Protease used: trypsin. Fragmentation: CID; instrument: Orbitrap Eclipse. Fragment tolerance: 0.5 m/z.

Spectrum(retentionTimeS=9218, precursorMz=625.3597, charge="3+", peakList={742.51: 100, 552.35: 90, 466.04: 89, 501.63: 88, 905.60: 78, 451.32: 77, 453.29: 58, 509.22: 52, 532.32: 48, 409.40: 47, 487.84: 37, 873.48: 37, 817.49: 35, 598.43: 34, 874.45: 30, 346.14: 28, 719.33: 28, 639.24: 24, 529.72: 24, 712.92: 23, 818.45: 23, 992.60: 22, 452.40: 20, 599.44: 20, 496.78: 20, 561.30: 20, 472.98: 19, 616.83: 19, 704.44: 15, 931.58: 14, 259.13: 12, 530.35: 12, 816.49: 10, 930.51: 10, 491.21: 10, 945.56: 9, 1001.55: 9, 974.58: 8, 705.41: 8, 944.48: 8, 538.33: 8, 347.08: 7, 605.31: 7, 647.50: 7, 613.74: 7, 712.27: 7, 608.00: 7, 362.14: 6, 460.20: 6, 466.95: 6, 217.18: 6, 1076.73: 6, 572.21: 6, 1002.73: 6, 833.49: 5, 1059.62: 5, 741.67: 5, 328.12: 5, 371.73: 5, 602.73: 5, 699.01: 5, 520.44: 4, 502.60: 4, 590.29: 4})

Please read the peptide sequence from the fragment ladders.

A neutral mass of 1873.057 Da follows from the precursor at m/z 625.3597 with charge 3+.

y series, read from the C-terminus, beginning at water plus a proton (19.018):
y1 451.32: +432.30 = K(+304.21)
y2 598.43: +147.11 = F
y 816.49: +218.06 = a gap that fits A + F, or A + M(+15.99), or M + S (order open)
y 873.48: +56.99 = G
y 944.48: +71.00 = A
Beyond the last y ion, up to the whole peptide (MH+): 929.58 = an open gap

b series, read from the N-terminus, beginning at a proton (1.007):
b 647.50: +646.49 = a gap that fits R + W, after taking off the terminal +304.21 (order open)
b 704.44: +56.94 = G
b 817.49: +113.05 = L/I
b 930.51: +113.02 = L/I
b 1001.55: +71.04 = A

The steps fix [gap 646.49]GLLAG[gap 218.06]FK(+304.21), where a mass stands for residues that they leave open. Any L could be I.

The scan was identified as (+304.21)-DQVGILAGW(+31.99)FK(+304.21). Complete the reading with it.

646.49 = (+304.21)-DQV (calculated 646.361)
218.06 = W(+31.99) (calculated 218.069)
Whole peptide: calculated 1873.059 Da, measured 1873.057.

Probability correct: 90%
Ion assignments: b5++ = 409.40; y1 = 451.32; y1 M+1 = 452.40; b6++ = 466.04; y5++ = 472.98; b7++ = 501.63; b8++ or y6++ = 529.72; y2 = 598.43; b9++ = 639.24; b3 = 647.50; b4 = 704.44; b4 M+1 = 705.41; y3 = 816.49; b5 = 817.49; b5 M+1 = 818.45; y4 = 873.48; b6 = 930.51; y5 = 944.48; b7 = 1001.55; b7 M+1 = 1002.73